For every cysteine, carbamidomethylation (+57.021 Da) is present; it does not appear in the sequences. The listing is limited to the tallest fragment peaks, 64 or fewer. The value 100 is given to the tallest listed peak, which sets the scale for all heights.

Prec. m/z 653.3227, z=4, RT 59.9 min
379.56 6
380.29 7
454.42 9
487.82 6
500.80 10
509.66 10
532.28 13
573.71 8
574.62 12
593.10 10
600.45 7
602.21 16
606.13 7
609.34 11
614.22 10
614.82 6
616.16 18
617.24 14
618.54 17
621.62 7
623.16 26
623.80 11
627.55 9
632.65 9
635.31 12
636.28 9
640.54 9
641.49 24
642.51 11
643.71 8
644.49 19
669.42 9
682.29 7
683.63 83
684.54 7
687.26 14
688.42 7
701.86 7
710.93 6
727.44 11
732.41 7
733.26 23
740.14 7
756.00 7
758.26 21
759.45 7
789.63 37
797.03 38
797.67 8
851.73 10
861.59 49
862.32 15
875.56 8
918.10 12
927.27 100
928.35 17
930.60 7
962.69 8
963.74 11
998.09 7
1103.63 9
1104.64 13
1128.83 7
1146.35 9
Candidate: LMTAAQAAMEQVYEAEYVSLHVR - 99%
Molecular formula: C114H180N30O36S2; Mass error: -0.0 ppm; Share of listed intensity explained: 51%; Cleavages seen: 8 of 22; Observed mass: 2609.262 Da; Order not fixed by the main ion series: L1-M2, T3-Q6, Y13-R23
Ion assignments: 573.71 = b_11(2+) | 614.22 = b_12-H2O(2+) | 616.16 = b_6 | 618.54 = y_15(3+) | 623.16 = b_12(2+) | 683.63 = y_11(2+) | 687.26 = b_7 | 688.42 = b_7 13C | 733.26 = y_12(2+) | 758.26 = b_8 | 759.45 = b_8 13C | 789.63 = y_21(3+) | 797.03 = y_13(2+) | 861.59 = y_14(2+) | 927.27 = y_15(2+) | 962.69 = y_16(2+) | 998.09 = y_17(2+) | 1146.35 = b_11

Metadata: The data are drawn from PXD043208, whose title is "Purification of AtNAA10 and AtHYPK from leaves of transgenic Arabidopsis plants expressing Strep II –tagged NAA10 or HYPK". Derived from Arabidopsis thaliana. Recorded for this sample: material: leaf; time: 6 weeks after germination; medium: soil, short-day; extract: Strep-Tactin XT affinity pull-down eluate. The sample was digested using trypsin. Fragmentation: CID; instrument: Q Exactive HF. Fragment tolerance: 0.5 m/z.